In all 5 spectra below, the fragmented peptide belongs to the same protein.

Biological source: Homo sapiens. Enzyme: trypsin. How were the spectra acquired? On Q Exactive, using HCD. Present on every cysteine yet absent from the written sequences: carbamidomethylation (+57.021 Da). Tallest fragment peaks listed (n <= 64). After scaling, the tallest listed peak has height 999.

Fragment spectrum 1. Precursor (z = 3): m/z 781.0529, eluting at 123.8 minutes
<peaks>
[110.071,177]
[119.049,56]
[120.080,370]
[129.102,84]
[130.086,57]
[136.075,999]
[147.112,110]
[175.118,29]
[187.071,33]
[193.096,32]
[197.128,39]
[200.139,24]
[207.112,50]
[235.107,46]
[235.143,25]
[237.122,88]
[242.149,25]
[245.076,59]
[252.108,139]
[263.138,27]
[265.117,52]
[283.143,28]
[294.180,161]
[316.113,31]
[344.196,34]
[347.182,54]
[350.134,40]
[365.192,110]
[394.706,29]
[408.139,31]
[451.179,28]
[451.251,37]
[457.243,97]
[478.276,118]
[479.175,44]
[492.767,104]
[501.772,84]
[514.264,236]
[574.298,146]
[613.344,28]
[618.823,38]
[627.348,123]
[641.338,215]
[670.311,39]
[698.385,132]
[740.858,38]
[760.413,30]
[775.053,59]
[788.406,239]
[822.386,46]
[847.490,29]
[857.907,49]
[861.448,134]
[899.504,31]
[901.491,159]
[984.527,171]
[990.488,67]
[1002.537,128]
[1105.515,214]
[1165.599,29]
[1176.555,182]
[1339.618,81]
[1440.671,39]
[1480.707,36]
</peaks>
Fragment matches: 136.075: imm Y, 120.080: imm F, 788.406: b6, 514.264: y4, 641.338: b5, 1105.515: y9, 1176.555: y10, 110.071: imm H, 984.527: b8-H2O, 294.180: y2, 901.491: b7, 574.298: b9-H2O 2+, 252.108: b2, 861.448: y7, 698.385: y6, 1002.537: b8, 627.348: y5, 478.276: b4, 147.112: y1, 365.192: b3, 492.767: b8-H2O 2+, 457.243: y3, 237.122: int. TY-CO, 129.102: y1-H2O, 501.772: b8 2+, 1339.618: y11, 990.488: y8, 245.076: int. DE, 775.053: prec-H2O 3+, 130.086: y1-NH3, 347.182: b3-H2O, 265.117: int. TY, 207.112: int. YA-CO, 857.907: b14 2+, 822.386: b13 2+, 235.107: int. YA, 479.175: int. YADE, 350.134: int. YAD, 1440.671: y12, 670.311: y11 2+, 740.858: b12 2+, 618.823: b10 2+, 451.251: b7 2+, 1480.707: b12, 187.071: int. AD, 316.113: int. ADE, 408.139: int. DEY, 760.413: a6, 394.706: b6 2+, 1165.599: b9, 613.344: a5, 451.179: int. TYAD, 242.149: int. AIG
Peptide: HNILYFLTYADEYAIGYFK, 0.99

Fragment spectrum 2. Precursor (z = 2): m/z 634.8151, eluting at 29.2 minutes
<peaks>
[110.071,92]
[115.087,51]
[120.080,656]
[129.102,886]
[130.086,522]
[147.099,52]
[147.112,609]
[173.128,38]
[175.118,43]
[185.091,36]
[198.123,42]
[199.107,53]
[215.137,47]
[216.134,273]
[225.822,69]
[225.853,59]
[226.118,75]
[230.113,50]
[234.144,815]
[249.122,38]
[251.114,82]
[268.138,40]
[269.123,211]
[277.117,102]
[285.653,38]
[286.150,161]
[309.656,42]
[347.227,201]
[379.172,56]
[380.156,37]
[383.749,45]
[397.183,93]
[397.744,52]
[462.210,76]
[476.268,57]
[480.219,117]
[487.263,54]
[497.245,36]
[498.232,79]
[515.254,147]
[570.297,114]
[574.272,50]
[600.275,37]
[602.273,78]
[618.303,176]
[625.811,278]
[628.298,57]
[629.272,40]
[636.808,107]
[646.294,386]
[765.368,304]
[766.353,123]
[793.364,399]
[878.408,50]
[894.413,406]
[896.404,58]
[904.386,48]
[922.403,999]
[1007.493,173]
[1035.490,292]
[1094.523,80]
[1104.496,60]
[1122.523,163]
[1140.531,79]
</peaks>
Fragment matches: 922.403: b7, 129.102: y1-H2O, 234.144: y2, 120.080: imm F, 147.112: y1, 130.086: y1-NH3, 894.413: a7, 793.364: b6, 646.294: b5, 765.368: a6, 1035.490: b8, 625.811: prec-H2O 2+, 216.134: y2-H2O, 269.123: b2-NH3, 347.227: y3, 618.303: a5, 1007.493: a8, 1122.523: b9, 286.150: b2, 515.254: b4, 570.297: y9 2+, 277.117: int. FE, 397.183: b6 2+, 1094.523: a9, 498.232: b4-NH3, 476.268: y4, 487.263: a4, 230.113: int. QT, 904.386: b7-H2O, 268.138: b2-H2O, 629.272: b5-NH3, 249.122: int. FE-CO, 497.245: b4-H2O
Peptide: ERQTMFELSK, 0.99

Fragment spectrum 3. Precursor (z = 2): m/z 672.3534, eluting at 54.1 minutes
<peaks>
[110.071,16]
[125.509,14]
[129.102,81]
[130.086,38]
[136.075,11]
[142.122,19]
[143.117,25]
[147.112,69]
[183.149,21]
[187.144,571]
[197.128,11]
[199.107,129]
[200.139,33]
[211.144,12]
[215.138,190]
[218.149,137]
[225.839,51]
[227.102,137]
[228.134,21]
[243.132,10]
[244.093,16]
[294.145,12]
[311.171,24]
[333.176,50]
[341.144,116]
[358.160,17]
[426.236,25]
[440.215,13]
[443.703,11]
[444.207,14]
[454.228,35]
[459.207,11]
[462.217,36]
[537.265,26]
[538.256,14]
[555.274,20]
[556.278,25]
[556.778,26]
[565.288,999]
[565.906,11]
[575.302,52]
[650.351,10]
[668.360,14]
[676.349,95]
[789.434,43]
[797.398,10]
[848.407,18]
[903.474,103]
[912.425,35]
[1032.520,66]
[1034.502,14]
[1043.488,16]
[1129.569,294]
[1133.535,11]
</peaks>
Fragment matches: 565.288: y10 2+, 187.144: a2, 1129.569: y10, 215.138: b2, 218.149: y2, 227.102: int. PE, 199.107: int. PE-CO, 341.144: int. PEN, 903.474: y8, 676.349: y6, 129.102: y1-H2O, 147.112: y1, 1032.520: y9, 575.302: y5, 333.176: y3, 789.434: y7, 130.086: y1-NH3, 462.217: y4, 454.228: int. LPEN, 200.139: y2-H2O, 556.778: y10-NH3 2+, 537.265: b5-H2O, 556.278: y10-H2O 2+, 183.149: int. LP-CO, 228.134: int. NL, 555.274: b5, 358.160: int. LED, 244.093: int. EN, 444.207: y4-H2O, 668.360: b6, 211.144: int. LP, 459.207: int. TLED, 197.128: b2-H2O, 650.351: b6-H2O, 243.132: int. LE
Peptide: TLPENLTLEDAK, 0.99

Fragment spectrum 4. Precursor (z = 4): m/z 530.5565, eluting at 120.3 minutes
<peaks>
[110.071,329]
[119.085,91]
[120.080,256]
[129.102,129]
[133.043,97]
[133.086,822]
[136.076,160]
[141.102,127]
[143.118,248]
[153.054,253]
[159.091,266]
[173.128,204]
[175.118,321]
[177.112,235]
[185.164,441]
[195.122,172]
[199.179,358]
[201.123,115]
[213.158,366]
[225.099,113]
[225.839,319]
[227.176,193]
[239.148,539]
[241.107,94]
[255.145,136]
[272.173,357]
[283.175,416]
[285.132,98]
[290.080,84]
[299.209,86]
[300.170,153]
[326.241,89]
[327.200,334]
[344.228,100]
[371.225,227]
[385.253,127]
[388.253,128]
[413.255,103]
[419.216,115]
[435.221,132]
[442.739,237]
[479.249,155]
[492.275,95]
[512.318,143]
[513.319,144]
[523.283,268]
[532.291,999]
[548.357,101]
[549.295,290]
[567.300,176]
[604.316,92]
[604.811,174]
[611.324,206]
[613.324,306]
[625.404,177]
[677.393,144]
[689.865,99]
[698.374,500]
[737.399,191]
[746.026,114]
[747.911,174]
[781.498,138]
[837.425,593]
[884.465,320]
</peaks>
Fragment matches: 698.374: y12 2+, 185.164: a2, 213.158: b2, 272.173: y2, 110.071: imm H, 175.118: y1, 884.465: y7, 613.324: y10 2+, 549.295: y9 2+, 159.091: imm W, 120.080: imm F, 442.739: y7 2+, 737.399: y6, 625.404: b5, 604.811: y10-NH3 2+, 747.911: y13 2+, 513.319: y4, 512.318: b4, 781.498: b7, 255.145: y2-NH3, 385.253: y3, 413.255: int. LLW, 689.865: y12-NH3 2+, 492.275: y8 2+, 604.316: y10-H2O 2+, 326.241: b3
Peptide: VLLWLVGLQNVFSHQLPR, 0.99

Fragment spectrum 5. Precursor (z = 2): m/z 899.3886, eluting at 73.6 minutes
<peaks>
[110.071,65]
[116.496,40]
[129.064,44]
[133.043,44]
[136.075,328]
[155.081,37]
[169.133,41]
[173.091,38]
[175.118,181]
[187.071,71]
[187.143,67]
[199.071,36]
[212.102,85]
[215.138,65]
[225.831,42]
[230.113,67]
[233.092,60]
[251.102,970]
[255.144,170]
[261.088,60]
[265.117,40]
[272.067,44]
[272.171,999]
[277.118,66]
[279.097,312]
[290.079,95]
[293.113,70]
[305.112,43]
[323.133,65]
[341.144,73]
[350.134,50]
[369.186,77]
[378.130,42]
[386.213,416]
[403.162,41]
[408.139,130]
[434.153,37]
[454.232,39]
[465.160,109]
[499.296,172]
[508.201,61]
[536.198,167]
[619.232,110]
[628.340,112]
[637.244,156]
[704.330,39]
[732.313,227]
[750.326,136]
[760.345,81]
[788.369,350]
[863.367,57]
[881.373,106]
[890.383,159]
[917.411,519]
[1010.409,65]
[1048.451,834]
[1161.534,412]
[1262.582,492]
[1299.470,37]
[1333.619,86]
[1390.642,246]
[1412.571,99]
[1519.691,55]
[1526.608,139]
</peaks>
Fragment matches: 272.171: y2, 251.102: a2, 1048.451: y8, 917.411: y7, 1262.582: y10, 386.213: y3, 1161.534: y9, 788.369: y6, 136.075: imm Y, 279.097: b2, 1390.642: y12, 732.313: b7-H2O, 175.118: y1, 499.296: y4, 255.144: y2-NH3, 536.198: b5, 890.383: prec-H2O 2+, 637.244: b6, 1526.608: b13, 750.326: b7, 408.139: b3, 628.340: y5, 619.232: b6-H2O, 465.160: b4, 881.373: b8, 1412.571: b12, 290.079: int. EC, 1333.619: y11, 212.102: int. NP, 760.345: y13 2+, 369.186: y3-NH3, 187.071: int. EG, 293.113: int. YE, 230.113: int. GAT, 187.143: int. TL-CO, 215.138: int. TL, 1010.409: b9, 508.201: a5, 261.088: b2-H2O, 1519.691: y13, 350.134: int. YEG, 272.067: int. EC-H2O, 129.064: int. GA, 133.043: imm C(cam), 403.162: int. CEL, 265.117: int. YE-CO, 454.232: int. ELNP, 173.091: int. AT, 155.081: int. AT-H2O, 1299.470: b11
Peptide: DYEGATLMECELNPR, 0.99

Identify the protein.
Histone acetyltransferase KAT2A (KAT2A, Q92830).

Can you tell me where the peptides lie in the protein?
ERQTMFELSK (250-259), TLPENLTLEDAK (435-446), VLLWLVGLQNVFSHQLPR (516-533), HNILYFLTYADEYAIGYFK (605-623), DYEGATLMECELNPR (644-658).

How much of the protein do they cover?
In residues: 74 of 837, or 9%.